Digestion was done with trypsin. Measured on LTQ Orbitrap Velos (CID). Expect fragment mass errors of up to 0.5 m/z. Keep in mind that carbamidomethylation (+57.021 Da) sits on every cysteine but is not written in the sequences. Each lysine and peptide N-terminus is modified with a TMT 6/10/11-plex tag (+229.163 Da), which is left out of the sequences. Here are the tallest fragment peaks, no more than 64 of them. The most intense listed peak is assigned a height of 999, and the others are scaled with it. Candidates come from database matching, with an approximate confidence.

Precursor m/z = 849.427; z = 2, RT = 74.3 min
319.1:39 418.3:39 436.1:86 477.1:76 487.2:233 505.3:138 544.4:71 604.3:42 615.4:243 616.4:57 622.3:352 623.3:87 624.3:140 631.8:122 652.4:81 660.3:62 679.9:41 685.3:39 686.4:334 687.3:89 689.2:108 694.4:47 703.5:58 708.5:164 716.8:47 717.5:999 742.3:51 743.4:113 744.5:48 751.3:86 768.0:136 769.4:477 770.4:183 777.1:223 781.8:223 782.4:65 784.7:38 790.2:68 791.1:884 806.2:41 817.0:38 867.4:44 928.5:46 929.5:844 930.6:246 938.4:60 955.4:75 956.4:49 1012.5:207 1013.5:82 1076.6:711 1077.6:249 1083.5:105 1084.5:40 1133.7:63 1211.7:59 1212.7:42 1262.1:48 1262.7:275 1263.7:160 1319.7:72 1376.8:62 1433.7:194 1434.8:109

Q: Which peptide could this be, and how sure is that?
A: SGLGAAGWFGEGGGFV, 99%

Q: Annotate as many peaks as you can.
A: y(5)-H2O+ = 418.3, b(3)+ = 487.2, b(4)+ = 544.4, y(7)-H2O+ = 604.3, b(5)+ = 615.4, b(5)+ isotope = 616.4, y(7)+ = 622.3, y(7)+ isotope = 623.3, b(6)+ = 686.4, b(6)+ isotope = 687.3, b(7)+ = 743.4, b(7)+ isotope = 744.5, y(8)-H2O+ = 751.3, y(8)+ = 769.4, y(8)+ isotope = 770.4, b(8)+ = 929.5, b(8)+ isotope = 930.6, y(9)+ = 955.4, y(9)+ isotope = 956.4, y(10)+ = 1012.5, y(10)+ isotope = 1013.5, b(9)+ = 1076.6, b(9)+ isotope = 1077.6, y(11)+ = 1083.5, y(11)+ isotope = 1084.5, b(10)+ = 1133.7, y(13)+ = 1211.7, y(13)+ isotope = 1212.7, b(11)+ = 1262.7, b(11)+ isotope = 1263.7, b(12)+ = 1319.7, b(13)+ = 1376.8, b(14)+ = 1433.7, b(14)+ isotope = 1434.8